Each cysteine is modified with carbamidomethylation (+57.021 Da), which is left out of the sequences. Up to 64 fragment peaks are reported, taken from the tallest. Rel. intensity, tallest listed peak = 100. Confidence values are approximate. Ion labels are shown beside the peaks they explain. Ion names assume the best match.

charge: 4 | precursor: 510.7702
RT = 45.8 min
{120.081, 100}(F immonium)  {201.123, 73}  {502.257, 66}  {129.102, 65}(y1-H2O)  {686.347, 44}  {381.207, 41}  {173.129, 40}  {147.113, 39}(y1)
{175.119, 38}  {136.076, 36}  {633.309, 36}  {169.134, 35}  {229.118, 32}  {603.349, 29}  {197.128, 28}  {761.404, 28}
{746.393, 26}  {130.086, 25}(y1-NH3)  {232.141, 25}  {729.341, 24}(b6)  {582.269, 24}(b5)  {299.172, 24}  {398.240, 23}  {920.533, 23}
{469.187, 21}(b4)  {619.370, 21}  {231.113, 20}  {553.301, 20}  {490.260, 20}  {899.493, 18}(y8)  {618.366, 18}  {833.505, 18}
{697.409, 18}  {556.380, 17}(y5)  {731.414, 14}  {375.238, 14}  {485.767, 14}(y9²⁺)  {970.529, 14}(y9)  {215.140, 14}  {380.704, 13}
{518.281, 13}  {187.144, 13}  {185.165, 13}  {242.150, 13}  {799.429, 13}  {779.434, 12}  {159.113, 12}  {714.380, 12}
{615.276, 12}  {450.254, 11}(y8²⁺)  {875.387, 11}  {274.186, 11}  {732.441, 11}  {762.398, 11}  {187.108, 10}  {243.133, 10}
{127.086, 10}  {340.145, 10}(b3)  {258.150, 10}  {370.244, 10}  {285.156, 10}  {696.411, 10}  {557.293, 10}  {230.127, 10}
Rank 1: MAHEIFIDLAN(+0.98)NNPALKK
Certainty: 35%
Other possibilities: MAHEIFIDLANN(+0.98)NPALKK (prob. 30%); MAHEIFIDLANNN(+0.98)PALKK (prob. 25%)
Too few site-determining ions to place the modification firmly.
Observed mass: 2039.052 Da

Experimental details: Recorded for this sample: organism: Metallosphaera javensis; material: whole cells; treatment: none (host monoculture). The digesting enzyme was trypsin. Setup: Orbitrap Exploris 480, HCD.